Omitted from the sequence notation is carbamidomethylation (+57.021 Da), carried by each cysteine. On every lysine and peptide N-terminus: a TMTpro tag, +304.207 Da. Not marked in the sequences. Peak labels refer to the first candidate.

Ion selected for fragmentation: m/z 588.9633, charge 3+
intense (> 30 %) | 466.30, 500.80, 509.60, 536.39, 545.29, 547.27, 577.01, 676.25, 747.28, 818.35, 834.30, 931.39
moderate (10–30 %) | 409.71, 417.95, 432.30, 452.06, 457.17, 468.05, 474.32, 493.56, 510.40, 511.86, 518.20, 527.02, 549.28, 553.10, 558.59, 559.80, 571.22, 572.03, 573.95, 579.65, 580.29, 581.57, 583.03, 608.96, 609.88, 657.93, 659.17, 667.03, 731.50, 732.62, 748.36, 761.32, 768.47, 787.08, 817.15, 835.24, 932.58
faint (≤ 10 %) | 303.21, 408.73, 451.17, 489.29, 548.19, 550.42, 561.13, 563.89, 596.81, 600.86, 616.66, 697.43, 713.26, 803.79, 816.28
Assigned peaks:
y2 +QR: 303.21
y3 +E: 432.30
y4 +D: 547.27
y5 +E: 676.25
y6 +A: 747.28
y7 +S: 834.30
y8 2+ +L: 474.32
y11 2+ +PDG: 608.96
b2 +ML: 549.28
b4 +PD: 761.32
b5 +G: 818.35
b6 +L: 931.39
b6 2+: 466.30
b7 2+ +S: 509.60
b8 2+ +A: 545.29
b9 2+ +E: 609.88
y5-NH3: 659.17
b7-H2O 2+: 500.80
b8-H2O 2+: 536.39
y4 13C: 548.19
b2 13C: 550.42
y6 13C: 748.36
y7 13C: 835.24
b6 13C: 932.58
Peptide call: MLPDGLSAEDEQR
Confidence: 99%
Other candidates: none close
Modifications: only the fixed ones
Calculated mass: 1763.8685 Da
Matched intensity: 58%
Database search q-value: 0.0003
Source protein: Mitochondrial coenzyme A diphosphatase NUDT8 (Nudt8, Q9CR24)
Protein positions: 1-13
Species: Mus musculus
Observed mass: 1763.868 Da

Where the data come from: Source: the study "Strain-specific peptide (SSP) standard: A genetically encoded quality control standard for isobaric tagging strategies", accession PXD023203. Source species: Mus musculus. Sample details: material: liver; mixed channels: liver from 8 mouse strains (129S1/SvImJ, A/J, C57BL/6J, CAST/EiJ, NOD/ShiLtJ, NZO/HlLtJ, PWK/PhJ, WSB/EiJ). Proteolysis was carried out with trypsin. Peptides were fragmented with CID and the spectra were recorded on Orbitrap Eclipse. MS2 resolution: low (0.5 m/z tolerance).